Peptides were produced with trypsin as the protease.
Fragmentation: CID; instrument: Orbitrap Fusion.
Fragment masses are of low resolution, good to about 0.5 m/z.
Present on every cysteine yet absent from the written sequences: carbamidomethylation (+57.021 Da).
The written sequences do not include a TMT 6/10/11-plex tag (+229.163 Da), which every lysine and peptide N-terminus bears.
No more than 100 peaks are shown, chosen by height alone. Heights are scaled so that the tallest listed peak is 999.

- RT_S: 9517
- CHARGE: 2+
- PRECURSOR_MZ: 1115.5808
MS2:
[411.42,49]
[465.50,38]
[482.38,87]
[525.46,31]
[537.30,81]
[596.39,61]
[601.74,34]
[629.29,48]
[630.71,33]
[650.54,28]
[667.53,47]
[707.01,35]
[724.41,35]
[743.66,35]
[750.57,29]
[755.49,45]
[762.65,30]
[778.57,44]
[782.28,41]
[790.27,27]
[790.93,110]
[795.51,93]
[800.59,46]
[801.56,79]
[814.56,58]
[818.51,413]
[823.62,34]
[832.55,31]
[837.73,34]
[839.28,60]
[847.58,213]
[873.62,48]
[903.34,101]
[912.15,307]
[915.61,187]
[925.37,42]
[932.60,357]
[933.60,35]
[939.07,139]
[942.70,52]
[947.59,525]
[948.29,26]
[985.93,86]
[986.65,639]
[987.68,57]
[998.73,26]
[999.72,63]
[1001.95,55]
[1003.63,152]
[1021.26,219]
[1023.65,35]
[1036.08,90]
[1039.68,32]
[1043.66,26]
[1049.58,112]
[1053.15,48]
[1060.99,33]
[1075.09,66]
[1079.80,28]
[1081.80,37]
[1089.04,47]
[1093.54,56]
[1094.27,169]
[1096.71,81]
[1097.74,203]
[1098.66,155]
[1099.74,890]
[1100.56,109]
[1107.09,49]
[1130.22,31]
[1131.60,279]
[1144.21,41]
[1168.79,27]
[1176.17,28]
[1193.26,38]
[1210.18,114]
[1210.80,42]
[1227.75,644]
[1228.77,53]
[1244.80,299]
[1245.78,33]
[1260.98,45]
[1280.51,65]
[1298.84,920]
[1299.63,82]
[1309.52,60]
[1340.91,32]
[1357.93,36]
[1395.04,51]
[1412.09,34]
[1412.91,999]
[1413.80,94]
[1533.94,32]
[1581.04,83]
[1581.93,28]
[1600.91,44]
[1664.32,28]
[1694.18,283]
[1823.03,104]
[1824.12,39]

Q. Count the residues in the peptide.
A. Its length is 19 residues.

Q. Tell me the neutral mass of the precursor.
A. A neutral mass of 2229.147 Da follows from (m/z − 1.00728) × 2.

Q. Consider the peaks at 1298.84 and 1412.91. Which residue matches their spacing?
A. The gap is 114.07, which matches asparagine (N), residue mass 114.04.

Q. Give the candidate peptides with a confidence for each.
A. GTLEDQIIQANPALEAFGN
P(correct): 99%

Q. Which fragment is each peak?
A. y5+ (537.30), y6+ (650.54), y8-H2O+ (800.59), y8-NH3+ (801.56), y8+ (818.51), b6+ (873.62), y9-NH3+ (915.61), y9+ (932.60), y9+ iso1 (933.60), b7+ (986.65), b7+ iso1 (987.68), y10+ (1003.63), b8-H2O+ (1081.80), b8+ (1099.74), b8+ iso1 (1100.56), y11+ (1131.60), b9-NH3+ (1210.80), b9+ (1227.75), b9+ iso1 (1228.77), y12+ (1244.80), y12+ iso1 (1245.78), b10+ (1298.84), y13+ (1357.93), b11+ (1412.91), b11+ iso1 (1413.80), b13+ (1581.04), b13+ iso1 (1581.93), y15+ (1600.91), b14+ (1694.18), b15+ (1823.03), b15+ iso1 (1824.12)

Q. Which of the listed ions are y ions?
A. y5, y6, y8, y9, y10, y11, y12, y13 and y15.

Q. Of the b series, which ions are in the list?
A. b6, b7, b8, b9, b10, b11, b13, b14 and b15.